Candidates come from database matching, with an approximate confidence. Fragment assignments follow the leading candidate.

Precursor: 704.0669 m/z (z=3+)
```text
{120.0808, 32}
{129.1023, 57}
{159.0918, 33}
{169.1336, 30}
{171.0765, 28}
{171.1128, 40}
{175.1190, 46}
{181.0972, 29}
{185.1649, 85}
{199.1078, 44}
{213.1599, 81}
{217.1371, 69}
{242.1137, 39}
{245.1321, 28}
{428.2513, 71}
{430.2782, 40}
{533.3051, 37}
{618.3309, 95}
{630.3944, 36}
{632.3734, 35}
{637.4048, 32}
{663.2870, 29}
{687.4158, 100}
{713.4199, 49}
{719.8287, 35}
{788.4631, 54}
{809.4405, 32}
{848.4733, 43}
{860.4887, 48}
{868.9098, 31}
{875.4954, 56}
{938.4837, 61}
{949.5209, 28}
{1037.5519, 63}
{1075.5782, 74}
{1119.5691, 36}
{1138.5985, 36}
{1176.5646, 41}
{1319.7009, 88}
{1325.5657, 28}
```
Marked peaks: 687.4158 = y6, 185.1649 = a2, 213.1599 = b2, 875.4954 = y8, 788.4631 = y7, 175.1190 = y1, 430.2782 = y3, 630.3944 = y5, 1119.5691 = y10, 949.5209 = y19++
Best match: IVAPGKGILAADESTGSIAK(prop)R (40%); else none of these (60%)
Observed mass: 2109.179 Da

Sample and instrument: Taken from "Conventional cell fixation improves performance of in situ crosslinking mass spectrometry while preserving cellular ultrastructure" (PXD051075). Organisms in this study: Escherichia coli and Homo sapiens. Experimental condition: strain: A549; material: cells; treatment: no fixation; dose: 1 mM labeling reagent; time: 30 min labeling; medium: Ham's F-12K with 10% FBS. The enzyme used for digestion was trypsin. Spectra were recorded on Orbitrap Eclipse using HCD fragmentation.